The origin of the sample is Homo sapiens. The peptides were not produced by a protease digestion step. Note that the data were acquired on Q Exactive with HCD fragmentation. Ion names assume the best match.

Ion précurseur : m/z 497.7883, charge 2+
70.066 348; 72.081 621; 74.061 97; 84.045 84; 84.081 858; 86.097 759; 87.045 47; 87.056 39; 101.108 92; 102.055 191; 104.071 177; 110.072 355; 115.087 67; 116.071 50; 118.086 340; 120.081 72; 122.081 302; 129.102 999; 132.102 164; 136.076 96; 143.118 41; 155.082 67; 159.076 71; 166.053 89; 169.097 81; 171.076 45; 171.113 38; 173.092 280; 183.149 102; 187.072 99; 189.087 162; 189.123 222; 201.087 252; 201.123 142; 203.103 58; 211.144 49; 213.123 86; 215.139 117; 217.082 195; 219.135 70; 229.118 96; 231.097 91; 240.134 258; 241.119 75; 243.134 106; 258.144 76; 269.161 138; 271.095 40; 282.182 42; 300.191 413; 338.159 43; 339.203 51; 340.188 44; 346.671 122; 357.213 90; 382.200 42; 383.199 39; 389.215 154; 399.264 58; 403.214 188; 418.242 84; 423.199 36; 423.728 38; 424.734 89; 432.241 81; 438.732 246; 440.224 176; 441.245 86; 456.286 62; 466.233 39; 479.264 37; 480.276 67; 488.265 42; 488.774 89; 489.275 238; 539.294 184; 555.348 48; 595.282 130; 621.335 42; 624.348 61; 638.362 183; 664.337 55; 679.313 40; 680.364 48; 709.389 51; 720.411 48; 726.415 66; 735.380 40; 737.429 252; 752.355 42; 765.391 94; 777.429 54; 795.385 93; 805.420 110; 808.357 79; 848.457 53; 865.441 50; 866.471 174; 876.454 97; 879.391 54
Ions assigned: 132.102 -> y1 +L, 269.161 -> y2 +H, 383.199 -> y3 +N, 440.224 -> y4 +G, 539.294 -> y5 +V, 638.362 -> y6 +V, 737.429 -> y7 +V, 866.471 -> y8 +E, 258.144 -> b2 +KE, 357.213 -> b3 +V, 456.286 -> b4 +V, 555.348 -> b5 +V, 726.415 -> b7 +GN, 432.241 -> b8++ +H, 423.199 -> y4-NH3, 621.335 -> y6-NH3, 720.411 -> y7-NH3, 848.457 -> y8-H2O, 424.734 -> y8-H2O++, 240.134 -> b2-H2O, 241.119 -> b2-NH3, 339.203 -> b3-H2O, 340.188 -> b3-NH3, 709.389 -> b7-NH3, 423.728 -> b8-NH3++, 101.108 -> a1, 489.275 -> prec-NH3++, 72.081 -> V immonium, 84.045 -> E-H2O immonium, 84.081 -> K-NH3 immonium, 86.097 -> L/I immonium, 87.056 -> N immonium, 102.055 -> E immonium, 110.072 -> H immonium
Peptide: KEVVVGNHL (confidence 0.99)
Chemical formula: C44H75N13O13
Backbone bonds with an ion: 8 of 8
Observed mass: 993.562 Da
Probably co-isolated: KEAHEPLAV (2+), giving 118.086 -> y1, 189.123 -> y2, 595.282 -> b5, 805.420 -> b7, 865.441 -> y8, 876.454 -> b8